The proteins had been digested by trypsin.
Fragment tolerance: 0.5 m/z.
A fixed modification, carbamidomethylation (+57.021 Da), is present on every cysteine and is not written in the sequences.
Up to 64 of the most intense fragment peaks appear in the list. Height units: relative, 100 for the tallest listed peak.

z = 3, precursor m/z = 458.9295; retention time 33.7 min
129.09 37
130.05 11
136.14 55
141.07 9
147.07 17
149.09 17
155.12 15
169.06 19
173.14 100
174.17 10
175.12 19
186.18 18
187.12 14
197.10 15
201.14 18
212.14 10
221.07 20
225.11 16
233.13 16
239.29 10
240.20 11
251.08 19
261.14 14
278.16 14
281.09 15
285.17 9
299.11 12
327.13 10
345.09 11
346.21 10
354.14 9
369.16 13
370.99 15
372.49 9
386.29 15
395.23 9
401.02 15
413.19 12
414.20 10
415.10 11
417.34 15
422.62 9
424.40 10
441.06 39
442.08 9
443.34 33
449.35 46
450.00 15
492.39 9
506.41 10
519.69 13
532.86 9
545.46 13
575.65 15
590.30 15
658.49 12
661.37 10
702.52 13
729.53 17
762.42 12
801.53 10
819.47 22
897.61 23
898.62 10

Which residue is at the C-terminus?
It is lysine (K).

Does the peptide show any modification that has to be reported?
No.

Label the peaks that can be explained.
{"y1": 147.07, "y4": 417.34, "y5": 545.46, "y6": 658.49, "y7": 729.53, "y8 2+": 401.02, "y9": 897.61, "y9 2+": 449.35, "b2": 201.14, "y1-H2O": 129.09, "a2": 173.14, "y10 2+ or b10-H2O 2+": 506.41, "immonium Y": 136.14, "y9 isotope": 898.62}

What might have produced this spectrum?
TVYNPAALKAAQK
Confidence: confident

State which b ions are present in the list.
b2.